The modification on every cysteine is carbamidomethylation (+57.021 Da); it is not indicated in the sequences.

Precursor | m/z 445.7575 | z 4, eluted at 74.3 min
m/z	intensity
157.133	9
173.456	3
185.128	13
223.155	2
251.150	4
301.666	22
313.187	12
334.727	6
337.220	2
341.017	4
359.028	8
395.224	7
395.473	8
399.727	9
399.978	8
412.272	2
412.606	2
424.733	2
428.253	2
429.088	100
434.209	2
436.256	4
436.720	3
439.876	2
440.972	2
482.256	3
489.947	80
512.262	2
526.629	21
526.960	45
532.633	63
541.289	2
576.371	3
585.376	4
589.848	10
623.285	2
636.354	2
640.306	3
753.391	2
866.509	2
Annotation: 301.666 [y5++], 636.354 [y11++], 489.947 [y13+++], 532.633 [y14+++], 399.727 [y14++++], 185.128 [b2], 313.187 [b3], 589.848 [b11++], 157.133 [a2], 399.978 [y14++++ isotope]
Proposed sequence: ALQPVLVSRVDPDSRK - fairly confident
Precursor mass error: +0.3 ppm
Bond coverage: 4 of 15
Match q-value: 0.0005
Protein match: Lysophosphatidylcholine acyltransferase 2 (Lpcat2, Q8BYI6)
Location: 181-196
Protein's organism: Mus musculus
Neutral mass: 1779.001 Da
Order not fixed by the main ion series: A1-L2, P4-V5, L6-D11, P12-K16

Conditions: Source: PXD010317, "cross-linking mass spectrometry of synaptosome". Derived from Mus musculus. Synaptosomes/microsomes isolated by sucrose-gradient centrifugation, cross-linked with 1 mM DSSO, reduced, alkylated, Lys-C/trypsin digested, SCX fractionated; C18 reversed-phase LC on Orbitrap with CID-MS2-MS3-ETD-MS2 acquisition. Conditions of this sample: run type: fraction series; strain: C57BL/6; material: hippocampus; extract: synaptosome fraction; treatment: DSSO cross-linking; fraction: SCX fraction 17. The enzyme used for digestion was trypsin. Fragment spectra were generated by CID and measured on LTQ Orbitrap Elite.